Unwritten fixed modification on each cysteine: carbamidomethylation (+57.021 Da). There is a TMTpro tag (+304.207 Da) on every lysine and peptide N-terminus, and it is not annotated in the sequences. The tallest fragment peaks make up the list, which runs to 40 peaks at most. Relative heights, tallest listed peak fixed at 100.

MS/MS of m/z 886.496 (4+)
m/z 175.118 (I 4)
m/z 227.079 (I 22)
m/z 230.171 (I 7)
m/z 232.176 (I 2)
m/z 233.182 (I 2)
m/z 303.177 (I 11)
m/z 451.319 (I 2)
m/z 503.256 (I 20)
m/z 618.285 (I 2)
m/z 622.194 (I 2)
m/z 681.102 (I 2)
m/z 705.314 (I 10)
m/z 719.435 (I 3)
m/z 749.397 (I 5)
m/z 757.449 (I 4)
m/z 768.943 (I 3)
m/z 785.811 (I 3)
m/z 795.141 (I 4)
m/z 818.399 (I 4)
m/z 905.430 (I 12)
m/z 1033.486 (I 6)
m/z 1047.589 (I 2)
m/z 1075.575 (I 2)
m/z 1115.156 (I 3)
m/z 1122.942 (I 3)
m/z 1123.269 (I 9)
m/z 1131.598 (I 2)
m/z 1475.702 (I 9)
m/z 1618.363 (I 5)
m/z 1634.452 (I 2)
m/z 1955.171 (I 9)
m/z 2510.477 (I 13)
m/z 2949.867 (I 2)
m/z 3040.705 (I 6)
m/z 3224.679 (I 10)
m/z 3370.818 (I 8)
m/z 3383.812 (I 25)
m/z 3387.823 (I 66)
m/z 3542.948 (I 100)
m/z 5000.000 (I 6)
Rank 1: SEIDNVKKQISNLQQSISDAEQR
P(correct): 99%
Lower-ranked matches: none close
Modifications: only the fixed ones
Elemental formula: C132[13C]21H259N37[15N]6O51
Calculated monoisotopic mass: 3541.9522 Da
Share of listed intensity explained: 51%
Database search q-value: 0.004
Organism: Homo sapiens
Residues the ladder does not order: S1-D4, N5-Q9, S11-Q14, A20-E21
Peaks accounted for:
m/z 175.118: y1
m/z 303.177: y2
m/z 503.256: y4
m/z 618.285: y5
m/z 705.314: y6
m/z 749.397: b4
m/z 818.399: y7
m/z 905.430: y8
m/z 1033.486: y9
m/z 1475.702: y13
m/z 1955.171: b9
m/z 2510.477: b14
m/z 3040.705: b19
m/z 3542.948: precursor

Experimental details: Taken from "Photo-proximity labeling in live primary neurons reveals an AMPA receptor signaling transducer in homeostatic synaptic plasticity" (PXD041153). The sample was prepared from Rattus norvegicus. Photo-proximity labeling with antibody-conjugated flavin photocatalysts was used in live primary rat neurons to biotinylate and recover proteins near the GluA1 subunit of AMPA receptors. Enriched proteins were quantified by TMT multiplexed proteomics to find interactors, leading to a calcium sensor involved in homeostatic plasticity. Sample conditions: material: primary neurons. Peptides were generated by digestion with trypsin. Mass spectrometer: Orbitrap Exploris 480. Peaks come from MaxQuant's processed lists, in which most multiply charged fragments are given as 1+.